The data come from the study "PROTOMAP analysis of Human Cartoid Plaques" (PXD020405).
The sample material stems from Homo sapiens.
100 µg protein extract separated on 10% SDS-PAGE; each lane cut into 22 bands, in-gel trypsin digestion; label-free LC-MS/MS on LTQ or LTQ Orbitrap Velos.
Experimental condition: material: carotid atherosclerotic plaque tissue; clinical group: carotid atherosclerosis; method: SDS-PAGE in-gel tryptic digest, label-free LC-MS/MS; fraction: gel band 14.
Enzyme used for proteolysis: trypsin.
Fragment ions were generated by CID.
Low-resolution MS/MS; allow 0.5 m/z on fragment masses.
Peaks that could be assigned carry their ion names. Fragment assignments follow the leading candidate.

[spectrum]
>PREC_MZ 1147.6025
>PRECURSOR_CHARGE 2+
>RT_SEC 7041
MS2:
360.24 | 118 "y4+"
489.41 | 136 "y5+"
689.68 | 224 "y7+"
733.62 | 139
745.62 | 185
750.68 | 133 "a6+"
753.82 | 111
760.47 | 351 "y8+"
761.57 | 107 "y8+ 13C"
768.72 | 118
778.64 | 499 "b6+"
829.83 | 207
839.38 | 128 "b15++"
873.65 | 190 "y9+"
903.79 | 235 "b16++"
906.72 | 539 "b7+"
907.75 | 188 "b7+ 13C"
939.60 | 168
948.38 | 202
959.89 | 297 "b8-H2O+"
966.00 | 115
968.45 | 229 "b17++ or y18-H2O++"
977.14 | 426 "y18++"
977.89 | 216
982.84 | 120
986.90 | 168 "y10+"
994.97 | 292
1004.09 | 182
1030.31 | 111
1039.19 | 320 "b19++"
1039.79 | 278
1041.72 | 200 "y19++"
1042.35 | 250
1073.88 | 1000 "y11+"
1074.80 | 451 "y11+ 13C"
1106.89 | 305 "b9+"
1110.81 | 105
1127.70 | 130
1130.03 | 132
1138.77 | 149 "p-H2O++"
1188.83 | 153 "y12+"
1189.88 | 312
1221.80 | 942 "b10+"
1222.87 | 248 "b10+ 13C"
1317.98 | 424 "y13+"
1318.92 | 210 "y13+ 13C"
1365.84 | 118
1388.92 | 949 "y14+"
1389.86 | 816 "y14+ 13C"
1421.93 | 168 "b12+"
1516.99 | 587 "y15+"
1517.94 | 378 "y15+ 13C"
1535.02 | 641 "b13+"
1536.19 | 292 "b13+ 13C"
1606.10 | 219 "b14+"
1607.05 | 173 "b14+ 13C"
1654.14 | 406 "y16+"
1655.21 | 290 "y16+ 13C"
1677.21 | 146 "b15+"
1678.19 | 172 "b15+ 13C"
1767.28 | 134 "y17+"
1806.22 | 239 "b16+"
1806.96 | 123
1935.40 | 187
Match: VLEE[Carbamidomethyl]LHKAEDSLLAAEEAAAK
Conf.: doubtful, 35%
Could also be: VLE[Carbamidomethyl]ELHKAEDSLLAAEEAAAK (doubtful, 25%); VLEELH[Carbamidomethyl]KAEDSLLAAEEAAAK (doubtful, 10%); none of these (doubtful, 30%)